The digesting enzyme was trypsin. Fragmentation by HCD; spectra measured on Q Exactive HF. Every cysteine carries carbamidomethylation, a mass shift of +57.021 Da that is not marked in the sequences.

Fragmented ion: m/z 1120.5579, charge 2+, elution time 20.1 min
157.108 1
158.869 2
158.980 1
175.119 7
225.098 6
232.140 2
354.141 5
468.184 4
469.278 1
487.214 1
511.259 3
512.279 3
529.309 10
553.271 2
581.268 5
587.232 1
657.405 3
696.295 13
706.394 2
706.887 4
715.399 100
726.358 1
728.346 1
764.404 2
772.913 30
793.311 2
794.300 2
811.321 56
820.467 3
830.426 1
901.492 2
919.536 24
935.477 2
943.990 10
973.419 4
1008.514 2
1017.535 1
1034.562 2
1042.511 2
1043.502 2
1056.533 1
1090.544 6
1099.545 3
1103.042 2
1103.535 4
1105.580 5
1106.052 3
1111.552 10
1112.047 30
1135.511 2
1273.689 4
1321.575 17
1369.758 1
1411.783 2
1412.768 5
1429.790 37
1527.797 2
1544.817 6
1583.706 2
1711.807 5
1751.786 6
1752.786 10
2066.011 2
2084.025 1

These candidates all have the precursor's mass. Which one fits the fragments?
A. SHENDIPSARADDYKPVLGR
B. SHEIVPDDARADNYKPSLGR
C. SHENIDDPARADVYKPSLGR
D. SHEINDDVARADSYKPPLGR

C, SHENIDDPARADVYKPSLGR.

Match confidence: firm
Peaks accounted for:
| m/z | ion |
|---|---|
| 175.119 | y1 |
| 232.140 | y2 |
| 529.309 | y5 |
| 657.405 | y6 |
| 820.467 | y7 |
| 919.536 | y8 |
| 1034.562 | y9 |
| 1429.790 | y13 |
| 715.399 | y13(2+) |
| 1544.817 | y14 |
| 772.913 | y14(2+) |
| 830.426 | y15(2+) |
| 943.990 | y17(2+) |
| 1008.514 | y18(2+) |
| 225.098 | b2 |
| 354.141 | b3 |
| 468.184 | b4 |
| 581.268 | b5 |
| 696.295 | b6 |
| 811.321 | b7 |
| 1135.511 | b10 |
| 1321.575 | b12 |
| 1583.706 | b14 |
| 1711.807 | b15 |
| 2066.011 | b19 |
| 157.108 | y1-H2O |
| 512.279 | y5-NH3 |
| 1017.535 | y9-NH3 |
| 1411.783 | y13-H2O |
| 1412.768 | y13-NH3 |
| 706.394 | y13-H2O(2+) |
| 706.887 | y13-NH3(2+) |
| 1527.797 | y14-NH3 |
| 764.404 | y14-NH3(2+) |
| 935.477 | y17-NH3(2+) |
| 793.311 | b7-H2O |
| 794.300 | b7-NH3 |
| 553.271 | a5 |
| 1111.552 | precursor-H2O(2+) |
| 1112.047 | precursor-NH3(2+) |
| 511.259 | int. PARAD |